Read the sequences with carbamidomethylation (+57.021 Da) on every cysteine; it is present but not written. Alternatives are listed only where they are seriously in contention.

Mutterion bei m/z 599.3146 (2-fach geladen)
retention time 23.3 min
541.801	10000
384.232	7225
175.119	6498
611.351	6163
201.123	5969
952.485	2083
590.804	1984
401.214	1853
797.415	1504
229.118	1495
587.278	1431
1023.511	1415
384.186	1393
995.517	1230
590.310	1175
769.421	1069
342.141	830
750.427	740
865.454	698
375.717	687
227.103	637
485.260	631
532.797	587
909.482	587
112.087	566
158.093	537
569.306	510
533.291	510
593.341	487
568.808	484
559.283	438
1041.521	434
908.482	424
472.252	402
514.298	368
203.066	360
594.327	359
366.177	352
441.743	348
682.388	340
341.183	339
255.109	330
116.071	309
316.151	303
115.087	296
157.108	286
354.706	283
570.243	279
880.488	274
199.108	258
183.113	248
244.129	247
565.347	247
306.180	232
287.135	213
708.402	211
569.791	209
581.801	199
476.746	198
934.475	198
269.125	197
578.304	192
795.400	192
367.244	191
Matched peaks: 175.119 [y1], 401.214 [y3], 514.298 [y4], 611.351 [y5], 306.180 [y5++], 384.232 [y6++], 441.743 [y7++], 485.260 [y8++], 541.801 [y9++], 229.118 [b2], 316.151 [b3], 587.278 [b5], 797.415 [b7], 1023.511 [b9], 157.108 [y1-H2O], 158.093 [y1-NH3], 287.135 [y2-NH3], 384.186 [y3-NH3], 593.341 [y5-H2O], 594.327 [y5-NH3], 750.427 [y6-NH3], 375.717 [y6-NH3++], 865.454 [y7-NH3], 952.485 [y8-NH3], 476.746 [y8-NH3++], 532.797 [y9-H2O++], 533.291 [y9-NH3++], 201.123 [a2], 559.283 [a5], 769.421 [a7], 995.517 [a9], 590.310 [p-H2O++], 590.804 [p-NH3++], 199.108 [PE-CO internal], 203.066 [SD internal], 227.103 [PE internal], 367.244 [RPL internal], 472.252 [LSDR internal], 112.087 [immonium R-NH3]
First choice: DLSDRPLPER
Probability: 99%
Mods: none
Elemental formula: C50H84N16O18
Calculated mass: 1196.6149 Da
Precursor mass error: -0.3 ppm
Bond coverage: 8 of 9
Precursor neutral mass: 1196.615 Da
Order not fixed by the main ion series: P8-E9

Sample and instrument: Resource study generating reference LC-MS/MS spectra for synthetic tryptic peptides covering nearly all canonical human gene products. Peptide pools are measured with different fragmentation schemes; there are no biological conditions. Fragmented by HCD. The peptides are synthetic standards.